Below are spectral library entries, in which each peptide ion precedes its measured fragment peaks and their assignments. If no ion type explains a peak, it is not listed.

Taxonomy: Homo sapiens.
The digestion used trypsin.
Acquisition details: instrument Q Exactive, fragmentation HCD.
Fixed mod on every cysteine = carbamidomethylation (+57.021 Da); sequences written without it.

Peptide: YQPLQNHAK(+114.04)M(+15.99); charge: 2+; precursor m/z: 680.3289
101.072/2.46 (Imm-Q)
110.072/1.64 (Imm-H)
136.076/100.00 (Imm-Y)
166.054/9.47 (y1)
183.150/12.21 (int. PL-CO)
211.144/5.10 (int. PL)
264.134/3.94 (a2)
275.103/17.76 (b2-NH3)
292.130/27.17 (b2)
339.204/3.59 (int. QPL)
408.191/5.11 (y2)
502.767/4.20 (y8-CH4SO++)
526.259/2.36 (y8-NH3++)
534.768/13.40 (y8++)
590.307/6.18 (int. PLQNH)
616.284/3.93 (y4)
661.345/8.72 (int. PLQNHA)
730.332/2.49 (y5)
841.366/3.25 (y6-NH3)
971.471/2.69 (y7)
1004.531/10.17 (y8-CH4SO)
1068.529/16.08 (y8)
Match probability: 0.99

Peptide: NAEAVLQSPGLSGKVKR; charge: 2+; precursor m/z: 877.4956
101.072/6.40 (Imm-Q)
102.056/10.43 (Imm-E)
143.118/6.28 (int. AV-CO)
155.082/3.83 (int. PG)
158.093/15.61 (a2)
169.061/8.20 (b2-NH3)
171.113/7.98 (int. AV)
175.119/8.94 (y1)
185.165/5.27 (int. VL-CO)
186.088/79.25 (b2)
201.088/15.60 (int. AE)
213.160/5.78 (int. VL)
216.098/4.27 (int. QS)
242.151/13.10 (int. LQ)
272.124/16.96 (int. AEA)
284.197/4.19 (int. AVL)
297.120/4.09 (b3-H2O)
298.104/8.52 (b3-NH3)
300.155/10.74 (int. EAV)
315.130/55.71 (b3)
368.157/10.94 (b4-H2O)
369.141/23.67 (b4-NH3)
386.168/100.00 (b4)
413.239/3.40 (int. EAVL)
467.227/8.21 (b5-H2O)
468.210/19.48 (b5-NH3)
471.294/4.12 (y9++)
485.237/47.53 (b5)
530.368/6.66 (y4)
581.294/11.53 (b6-NH3)
587.390/14.75 (y5)
598.322/11.14 (b6)
674.423/18.48 (y6)
787.506/4.38 (y7)
844.527/11.47 (y8)
941.581/89.01 (y9)
1028.612/62.30 (y10)
1138.665/9.52 (y11-H2O)
1139.646/27.73 (y11-NH3)
1156.670/19.52 (y11)
1269.756/39.06 (y12)
1368.826/6.41 (y13)
1369.827/6.46 (y13 iso1)
1439.867/3.41 (y14)
Match probability: 0.90

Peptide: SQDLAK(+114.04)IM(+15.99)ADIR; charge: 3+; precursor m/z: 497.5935
101.072/2.24 (Imm-Q)
158.093/2.75 (y1-NH3)
159.077/2.83 (int. AD-CO)
175.119/15.11 (y1)
187.071/2.17 (int. AD)
188.103/2.40 (a2)
198.087/2.51 (b2-H2O)
199.072/9.64 (b2-NH3)
201.124/23.07 (int. DL-CO)
216.098/31.74 (b2)
229.119/15.80 (int. DL)
244.093/3.15 (int. QD)
271.177/2.73 (y2-NH3)
288.204/100.00 (y2)
300.156/4.41 (int. DLA)
313.115/1.67 (b3-H2O)
314.099/7.39 (b3-NH3)
314.184/6.10 (int. AK(+114.04))
328.235/2.94 (int. K(+114.04)I-CO)
331.125/17.05 (b3)
356.230/4.79 (int. K(+114.04)I)
367.697/1.29 (y6++)
403.231/6.37 (y3)
427.267/6.85 (int. LAK(+114.04))
444.208/1.50 (b4)
456.768/2.24 (y7-CH4SO++)
474.268/14.67 (y4)
488.764/3.84 (y7++)
492.288/1.40 (y8-CH4SO++)
503.267/1.23 (int. K(+114.04)IM(+15.99))
515.248/2.12 (b5)
524.287/2.94 (y8++)
542.293/1.78 (int. DLAK(+114.04))
557.306/18.32 (y5-CH4SO)
574.302/1.29 (int. AK(+114.04)IM(+15.99))
621.304/22.74 (y5)
670.390/18.01 (y6-CH4SO)
734.389/20.24 (y6)
757.383/2.36 (b6)
912.528/3.01 (y7-CH4SO)
976.527/2.59 (y7)
983.563/3.29 (y8-CH4SO)
1047.559/1.70 (y8)
Match probability: 0.99

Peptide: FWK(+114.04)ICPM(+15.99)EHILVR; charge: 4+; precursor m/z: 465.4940
102.056/4.17 (Imm-E)
110.072/45.29 (Imm-H)
120.081/100.00 (Imm-F)
133.043/18.37 (Imm-C(cam))
159.092/26.46 (Imm-W)
175.119/28.74 (y1)
274.188/8.67 (y2)
306.161/22.55 (a2)
319.212/8.06 (y5++)
334.156/12.57 (b2)
337.520/4.81 (y8+++)
364.234/4.18 (int. HIL)
387.272/23.36 (y3)
425.252/7.58 (y7-CH4SO++)
457.252/10.10 (y7++)
473.778/32.79 (y8-CH4SO++)
496.771/4.14 (y8-H2O++)
500.357/18.64 (y4)
505.778/48.97 (y8++)
553.794/8.12 (y9-CH4SO++)
576.293/10.31 (b3)
577.285/6.99 (y9-NH3++)
585.794/11.71 (y9++)
624.278/4.63 (int. PM(+15.99)EHI)
637.417/14.42 (y5)
766.460/14.12 (y6)
849.497/7.85 (y7-CH4SO)
946.551/7.04 (y8-CH4SO)
1010.551/5.19 (y8)
Match probability: 0.99

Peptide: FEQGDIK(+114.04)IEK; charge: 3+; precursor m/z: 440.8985
101.072/9.19 (Imm-Q)
102.056/7.97 (Imm-E)
120.081/100.00 (Imm-F)
129.103/24.82 (y1-H2O)
130.087/23.10 (y1-NH3)
147.113/32.47 (y1)
215.140/4.23 (int. IE-CO)
240.099/7.39 (int. EQ-H2O)
243.134/1.45 (int. IE)
249.124/31.49 (a2)
258.110/1.49 (int. EQ)
258.145/18.62 (y2-H2O)
276.156/16.69 (y2)
277.119/12.68 (b2)
286.142/1.77 (int. GDI)
301.114/7.65 (int. QGD)
328.235/3.16 (int. IK(+114.04)-CO)
356.230/5.22 (int. IK(+114.04))
371.230/1.48 (y3-H2O)
389.241/18.63 (y3)
405.178/3.21 (b3)
485.273/6.06 (int. K(+114.04)IE)
513.783/4.83 (y8-H2O++)
577.228/4.62 (b5)
613.372/1.33 (y4-H2O)
631.379/10.13 (y4)
744.466/1.52 (y5)
859.494/2.70 (y6)
916.515/1.39 (y7)
Match probability: 0.99